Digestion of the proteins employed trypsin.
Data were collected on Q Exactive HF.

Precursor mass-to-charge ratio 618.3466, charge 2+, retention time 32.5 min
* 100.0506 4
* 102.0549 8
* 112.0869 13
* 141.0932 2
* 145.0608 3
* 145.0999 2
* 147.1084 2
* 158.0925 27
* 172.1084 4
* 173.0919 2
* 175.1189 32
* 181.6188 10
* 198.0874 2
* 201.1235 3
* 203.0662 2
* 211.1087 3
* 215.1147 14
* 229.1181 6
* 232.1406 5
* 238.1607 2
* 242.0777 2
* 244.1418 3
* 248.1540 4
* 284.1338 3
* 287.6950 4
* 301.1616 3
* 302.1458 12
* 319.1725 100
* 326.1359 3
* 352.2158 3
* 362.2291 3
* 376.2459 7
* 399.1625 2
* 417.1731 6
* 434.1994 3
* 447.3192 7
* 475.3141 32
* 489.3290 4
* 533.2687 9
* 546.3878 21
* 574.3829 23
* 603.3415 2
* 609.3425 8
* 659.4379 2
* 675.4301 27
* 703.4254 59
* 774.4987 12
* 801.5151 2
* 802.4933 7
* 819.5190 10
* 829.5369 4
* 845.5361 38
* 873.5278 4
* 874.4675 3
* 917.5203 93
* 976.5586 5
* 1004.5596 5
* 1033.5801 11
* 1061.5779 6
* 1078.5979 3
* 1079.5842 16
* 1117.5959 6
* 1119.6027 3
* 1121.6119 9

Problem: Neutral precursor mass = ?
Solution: Multiplying (m/z − 1.00728) by 2 gives a neutral mass of 1234.679 Da.

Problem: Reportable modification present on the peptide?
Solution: Yes - an iTRAQ 8-plex tag on the N-terminus.

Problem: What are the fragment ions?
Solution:
mz,ion
175.1189,y1 +R
533.2687,y4 +QTE
376.2459,b1 +[+304.2054]-A
475.3141,b2 +V
574.3829,b3 +V
703.4254,b4 +E
1061.5779,b7 +QTE
158.0925,y1-NH3
447.3192,a2
546.3878,a3
675.4301,a4
1033.5801,a7
609.3425,precursor-H2O++
102.0549,immonium E
112.0869,immonium R-NH3

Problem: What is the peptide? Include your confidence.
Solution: [+304.2054]-AVVEQTER, good, 85%

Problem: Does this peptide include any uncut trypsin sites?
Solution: None.

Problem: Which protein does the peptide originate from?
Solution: Myosin-7 (MYH7, A0A452FJ84), residues 1701 to 1708.

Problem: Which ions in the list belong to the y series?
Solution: y1 and y4.

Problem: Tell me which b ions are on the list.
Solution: b1, b2, b3, b4 and b7.